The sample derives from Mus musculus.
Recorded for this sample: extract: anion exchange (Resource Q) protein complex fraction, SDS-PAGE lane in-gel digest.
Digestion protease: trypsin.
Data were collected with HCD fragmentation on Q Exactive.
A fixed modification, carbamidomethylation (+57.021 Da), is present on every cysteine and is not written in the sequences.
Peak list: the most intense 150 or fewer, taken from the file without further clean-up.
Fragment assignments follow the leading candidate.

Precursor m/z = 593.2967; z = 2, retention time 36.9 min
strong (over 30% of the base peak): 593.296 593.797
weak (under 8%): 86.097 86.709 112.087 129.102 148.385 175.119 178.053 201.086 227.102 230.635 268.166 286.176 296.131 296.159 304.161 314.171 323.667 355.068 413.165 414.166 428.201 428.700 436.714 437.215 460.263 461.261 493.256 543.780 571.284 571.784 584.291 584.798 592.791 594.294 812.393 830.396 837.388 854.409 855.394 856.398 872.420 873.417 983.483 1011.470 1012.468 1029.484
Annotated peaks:
- y1, 175.12
- y2, 304.16
- y3, 460.26
- y5^2, 323.67
- y7, 872.42
- y7^2, 436.71
- y8^2, 493.26
- y9^2, 543.78
- b2, 201.09
- b3, 314.17
- b9, 1011.47
- y7-H2O, 854.41
- y7-NH3, 855.39
- y7-NH3^2, 428.20
- b3-H2O, 296.16
- a3, 286.18
- a9, 983.48
- prec-H2O^2, 584.29
- prec^2, 593.30
- internal PE, 227.10
- internal PEAD, 413.17
- imm L/I, 86.10
- imm R-NH3, 112.09
- internal PEAD M+1, 414.17
- y7-NH3^2 M+1, 428.70
- y7^2 M+1, 437.22
- y3 M+1, 461.26
- prec-H2O^2 M+1, 584.80
- prec^2 M+1, 593.80
- prec^2 M+2, 594.29
- y7-NH3 M+1, 856.40
- y7 M+1, 873.42
- b9 M+1, 1012.47
Suggested sequence: [Formyl]-ATLPEADRER
Certainty: likely
Alternative assignments: AT[Formyl]LPEADRER (long shot)
The fragments leave the site open.
From protein: Alpha-actinin-3 (Actn3, O88990)
Position in protein: 569-578
Species: Mus musculus
Observed mass: 1184.579 Da